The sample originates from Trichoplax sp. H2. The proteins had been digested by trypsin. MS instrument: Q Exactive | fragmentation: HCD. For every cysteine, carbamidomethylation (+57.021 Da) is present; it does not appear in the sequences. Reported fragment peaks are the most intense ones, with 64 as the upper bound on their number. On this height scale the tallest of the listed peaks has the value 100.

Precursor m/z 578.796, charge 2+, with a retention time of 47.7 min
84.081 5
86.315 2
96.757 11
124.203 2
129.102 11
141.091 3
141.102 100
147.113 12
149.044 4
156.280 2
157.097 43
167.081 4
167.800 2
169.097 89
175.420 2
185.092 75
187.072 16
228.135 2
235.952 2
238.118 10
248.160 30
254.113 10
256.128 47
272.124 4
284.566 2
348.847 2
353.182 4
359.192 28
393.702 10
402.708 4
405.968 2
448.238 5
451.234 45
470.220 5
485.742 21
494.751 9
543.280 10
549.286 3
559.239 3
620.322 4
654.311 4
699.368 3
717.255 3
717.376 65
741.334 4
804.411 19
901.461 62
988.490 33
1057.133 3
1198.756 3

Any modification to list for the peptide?
No, nothing to report.

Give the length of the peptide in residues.
Peptide length = 12 residues.

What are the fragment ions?
147.113	y1
248.160	y2
448.238	y4
549.286	y5
620.322	y6
717.376	y7
359.192	y7++
804.411	y8
402.708	y8++
901.461	y9
451.234	y9++
988.490	y10
494.751	y10++
543.280	y11++
169.097	b2
256.128	b3
353.182	b4
129.102	y1-H2O
699.368	y7-H2O
393.702	y8-H2O++
485.742	y10-H2O++
238.118	b3-H2O
141.102	a2
228.135	a3
157.097	int. PS-CO
167.081	int. PS-H2O
185.092	int. PS
254.113	int. SPS-H2O
272.124	int. SPS
470.220	int. PATAE
84.081	immonium K-NH3

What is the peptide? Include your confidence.
APSPSPATAETK (99%)

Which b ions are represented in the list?
b2, b3 and b4.

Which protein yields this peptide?
Dihydrolipoyllysine-residue succinyltransferase component of 2-oxoglutarate dehydrogenase complex, mitochondrial (TRIADDRAFT_61268, B3SAI2, Trichoplax adhaerens), residues 97 to 108.

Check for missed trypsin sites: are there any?
Missed cleavages: none.